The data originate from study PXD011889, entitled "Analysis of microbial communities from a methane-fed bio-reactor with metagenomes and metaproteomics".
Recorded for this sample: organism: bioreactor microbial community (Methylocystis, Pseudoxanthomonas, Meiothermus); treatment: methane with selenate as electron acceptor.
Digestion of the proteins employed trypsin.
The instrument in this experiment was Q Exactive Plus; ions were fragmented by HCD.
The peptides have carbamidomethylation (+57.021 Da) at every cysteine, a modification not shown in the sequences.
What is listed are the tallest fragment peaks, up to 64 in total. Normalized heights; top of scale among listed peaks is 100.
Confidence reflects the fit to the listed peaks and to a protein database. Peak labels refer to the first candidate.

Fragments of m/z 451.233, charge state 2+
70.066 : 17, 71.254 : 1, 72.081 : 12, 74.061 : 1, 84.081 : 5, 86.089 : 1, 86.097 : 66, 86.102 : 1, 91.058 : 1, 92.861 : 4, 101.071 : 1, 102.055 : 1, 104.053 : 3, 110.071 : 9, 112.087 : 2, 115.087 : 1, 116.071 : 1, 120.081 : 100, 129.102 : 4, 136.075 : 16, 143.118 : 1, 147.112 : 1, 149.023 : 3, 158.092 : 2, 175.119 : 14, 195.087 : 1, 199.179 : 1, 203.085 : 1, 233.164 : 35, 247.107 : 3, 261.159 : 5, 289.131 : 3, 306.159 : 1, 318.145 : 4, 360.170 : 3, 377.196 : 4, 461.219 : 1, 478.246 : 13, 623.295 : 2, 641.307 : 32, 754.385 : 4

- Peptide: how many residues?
  Length: 7 residues.

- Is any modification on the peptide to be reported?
  No.

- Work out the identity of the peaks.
  175.119: y1 +R, 306.159: y2 +M, 377.196: y3 +A, 478.246: y4 +T, 641.307: y5 +Y, 754.385: y6 +L, 261.159: b2 +FL, 158.092: y1-NH3, 289.131: y2-NH3, 360.170: y3-NH3, 461.219: y4-NH3, 623.295: y5-H2O, 233.164: a2, 203.085: int. AM, 74.061: imm(T), 86.097: imm(L/I), 104.053: imm(M), 112.087: imm(R-NH3), 120.081: imm(F), 136.075: imm(Y)

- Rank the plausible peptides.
  1) FLYTAMR - confident, 99%

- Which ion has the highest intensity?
  It is imm(F) at m/z 120.081: the immonium ion of phenylalanine.